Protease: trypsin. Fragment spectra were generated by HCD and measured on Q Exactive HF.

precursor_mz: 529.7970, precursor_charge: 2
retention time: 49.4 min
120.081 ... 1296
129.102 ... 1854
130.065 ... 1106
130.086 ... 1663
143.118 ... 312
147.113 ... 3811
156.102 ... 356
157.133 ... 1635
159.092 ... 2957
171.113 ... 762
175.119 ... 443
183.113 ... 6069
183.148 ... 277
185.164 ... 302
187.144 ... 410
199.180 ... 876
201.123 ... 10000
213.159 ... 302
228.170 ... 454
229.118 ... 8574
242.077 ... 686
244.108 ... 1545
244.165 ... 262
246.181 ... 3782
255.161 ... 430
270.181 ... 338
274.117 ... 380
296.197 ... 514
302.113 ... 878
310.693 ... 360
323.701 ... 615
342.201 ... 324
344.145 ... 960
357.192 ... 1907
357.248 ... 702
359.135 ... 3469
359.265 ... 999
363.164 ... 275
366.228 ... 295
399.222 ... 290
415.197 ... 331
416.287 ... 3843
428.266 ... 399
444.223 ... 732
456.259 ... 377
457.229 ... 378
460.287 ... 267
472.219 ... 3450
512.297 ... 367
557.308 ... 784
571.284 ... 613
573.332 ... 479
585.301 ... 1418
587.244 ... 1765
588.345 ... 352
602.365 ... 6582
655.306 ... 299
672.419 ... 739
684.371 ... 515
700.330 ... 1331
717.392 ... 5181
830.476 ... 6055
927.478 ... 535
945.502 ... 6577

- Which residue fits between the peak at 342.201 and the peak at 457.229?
  For a gap of 115.028, the match is aspartate (D), with residue mass 115.027.

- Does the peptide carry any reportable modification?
  No, none to report.

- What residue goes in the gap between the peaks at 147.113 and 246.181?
  The separation is 99.068, consistent with valine (V) at residue mass 99.068.

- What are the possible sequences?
  LDLDWGLVK
Reliability: high, 99%

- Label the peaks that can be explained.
  y1 147.113 | y2 246.181 | y3 359.265 | y4 416.287 | y5 602.365 | y6 717.392 | y7 830.476 | y8 945.502 | b2 229.118 | b3 342.201 | b4 457.229 | b6 700.330 | y1-H2O 129.102 | y1-NH3 130.086 | y2-H2O 228.170 | a2 201.123 | int(GL-CO) 143.118 | int(GL) 171.113 | int(LV-CO) 185.164 | int(LV) 213.159 | int(WG) 244.108 | int(GLV) 270.181 | int(DW-CO) 274.117 | int(DW) 302.113 | int(DLD) 344.145 | int(WGL) 357.192 | int(DWG) 359.135 | int(LDW) 415.197 | int(WGLV) 456.259 | int(LDWG) 472.219 | imm W 159.092

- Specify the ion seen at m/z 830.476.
  Ion y7 is the peak at m/z 830.476: the last 7 residues (LDWGLVK), charge 1+.

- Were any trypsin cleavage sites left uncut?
  The peptide contains none.

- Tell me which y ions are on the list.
  y1, y2, y3, y4, y5, y6, y7 and y8.